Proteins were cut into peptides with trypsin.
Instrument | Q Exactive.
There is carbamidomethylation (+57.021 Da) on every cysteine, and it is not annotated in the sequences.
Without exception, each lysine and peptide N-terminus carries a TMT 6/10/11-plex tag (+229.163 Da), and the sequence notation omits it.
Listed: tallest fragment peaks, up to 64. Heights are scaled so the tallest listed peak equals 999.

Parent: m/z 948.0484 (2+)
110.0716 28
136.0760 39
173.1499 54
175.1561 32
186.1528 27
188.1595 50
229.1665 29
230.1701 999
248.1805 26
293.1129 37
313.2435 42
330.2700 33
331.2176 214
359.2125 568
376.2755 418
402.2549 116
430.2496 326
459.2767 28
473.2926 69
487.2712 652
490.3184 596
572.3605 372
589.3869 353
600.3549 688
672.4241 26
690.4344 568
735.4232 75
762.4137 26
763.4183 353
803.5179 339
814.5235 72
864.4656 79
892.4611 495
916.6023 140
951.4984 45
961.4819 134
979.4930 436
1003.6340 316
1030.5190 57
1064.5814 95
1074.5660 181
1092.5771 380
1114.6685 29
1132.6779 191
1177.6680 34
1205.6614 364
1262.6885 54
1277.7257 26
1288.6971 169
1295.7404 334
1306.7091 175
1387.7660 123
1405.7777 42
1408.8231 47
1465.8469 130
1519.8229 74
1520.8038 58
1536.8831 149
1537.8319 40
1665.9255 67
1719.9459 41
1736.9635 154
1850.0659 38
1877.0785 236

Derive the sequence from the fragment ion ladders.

The precursor is at m/z 948.0484, its charge is 2+, and its neutral mass is 1894.082 Da.

y series, read from the C-terminus, beginning at water plus a proton (19.018):
y1 376.2755: +357.2577 = K(+229.16)
y2 490.3184: +114.0429 = N
y3 589.3869: +99.0685 = V
y4 690.4344: +101.0475 = T
y5 803.5179: +113.0835 = L/I
y6 916.6023: +113.0844 = L/I
y7 1003.6340: +87.0317 = S
y8 1132.6779: +129.0439 = E
y9 1295.7404: +163.0625 = Y
y10 1408.8231: +113.0827 = L/I
y11 1465.8469: +57.0238 = G
y12 1536.8831: +71.0362 = A
Going from the last y ion to the whole peptide (MH+): 358.21 = E with the terminal +229.16

In the b series, reading runs from the N-terminus and begins at a proton (1.007):
b1 359.2125: +358.2052 = E with the terminal +229.16
b2 430.2496: +71.0371 = A
b3 487.2712: +57.0216 = G
b4 600.3549: +113.0837 = L/I
b5 763.4183: +163.0634 = Y
b6 892.4611: +129.0428 = E
b7 979.4930: +87.0319 = S
b8 1092.5771: +113.0841 = L/I
b9 1205.6614: +113.0843 = L/I
b10 1306.7091: +101.0477 = T
b11 1405.7777: +99.0686 = V
b12 1519.8229: +114.0452 = N
Mass difference, last b ion to MH+ minus H2O: 357.26 = K(+229.16)

The peptide EAGIYESLLTVNK is the match, with a theoretical mass of 1894.082 Da. Telling L from I takes more than these masses.

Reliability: 99%
Ions assigned: {"136.0760": "imm Y", "230.1701": "whole tag", "293.1129": "internal YE", "331.2176": "a1", "359.2125": "b1", "376.2755": "y1", "402.2549": "a2", "430.2496": "b2", "459.2767": "a3", "473.2926": "y2-NH3", "487.2712": "b3", "490.3184": "y2", "572.3605": "y3-NH3", "589.3869": "y3", "600.3549": "b4", "672.4241": "y4-H2O", "690.4344": "y4", "735.4232": "a5", "763.4183": "b5", "803.5179": "y5", "864.4656": "a6", "892.4611": "b6", "916.6023": "y6", "951.4984": "a7", "961.4819": "b7-H2O", "979.4930": "b7", "1003.6340": "y7", "1064.5814": "a8", "1074.5660": "b8-H2O", "1092.5771": "b8", "1114.6685": "y8-H2O", "1132.6779": "y8", "1177.6680": "a9", "1205.6614": "b9", "1277.7257": "y9-H2O", "1288.6971": "b10-H2O", "1295.7404": "y9", "1306.7091": "b10", "1387.7660": "b11-H2O", "1405.7777": "b11", "1408.8231": "y10", "1465.8469": "y11", "1519.8229": "b12", "1536.8831": "y12"}